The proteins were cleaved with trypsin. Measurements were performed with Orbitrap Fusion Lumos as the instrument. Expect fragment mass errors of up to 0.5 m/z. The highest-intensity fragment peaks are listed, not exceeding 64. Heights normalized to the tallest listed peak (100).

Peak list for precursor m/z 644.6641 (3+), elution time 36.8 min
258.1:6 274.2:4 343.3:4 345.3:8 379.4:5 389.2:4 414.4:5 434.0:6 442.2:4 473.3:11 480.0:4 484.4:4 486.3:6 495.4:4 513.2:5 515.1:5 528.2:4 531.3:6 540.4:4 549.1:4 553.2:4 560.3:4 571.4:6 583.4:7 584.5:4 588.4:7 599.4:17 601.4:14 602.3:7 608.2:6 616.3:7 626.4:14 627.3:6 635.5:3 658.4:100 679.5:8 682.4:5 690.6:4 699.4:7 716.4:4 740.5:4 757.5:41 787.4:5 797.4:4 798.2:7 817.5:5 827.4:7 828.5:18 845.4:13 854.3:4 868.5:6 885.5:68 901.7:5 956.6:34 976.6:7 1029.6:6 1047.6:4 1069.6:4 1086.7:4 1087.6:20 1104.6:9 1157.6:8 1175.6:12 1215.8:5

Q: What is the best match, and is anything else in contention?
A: GSMLNLTQMAGAVGQQAVR
Confidence: confident

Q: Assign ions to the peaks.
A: 258.1 b(3)-H2O+, 274.2 y(2)+, 345.3 y(3)+, 389.2 b(4)+, 473.3 y(4)+, 583.4 y(5)-H2O+, 599.4 b(6)-NH3+, 601.4 y(5)+, 602.3 y(5)+ iso1, 616.3 b(6)+, 658.4 y(6)+, 699.4 b(7)-H2O+, 757.5 y(7)+, 817.5 a(8)+, 827.4 b(8)-H2O+, 828.5 y(8)+, 845.4 b(8)+, 885.5 y(9)+, 956.6 y(10)+, 976.6 b(9)+, 1029.6 b(10)-H2O+, 1047.6 b(10)+, 1087.6 y(11)+, 1104.6 b(11)+, 1157.6 b(12)-H2O+, 1175.6 b(12)+, 1215.8 y(12)+

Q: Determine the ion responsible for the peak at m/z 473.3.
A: mz=473.3; ion=y(4)+; description=the last 4 residues (QAVR), charge 1+

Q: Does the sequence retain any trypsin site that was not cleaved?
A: It has none.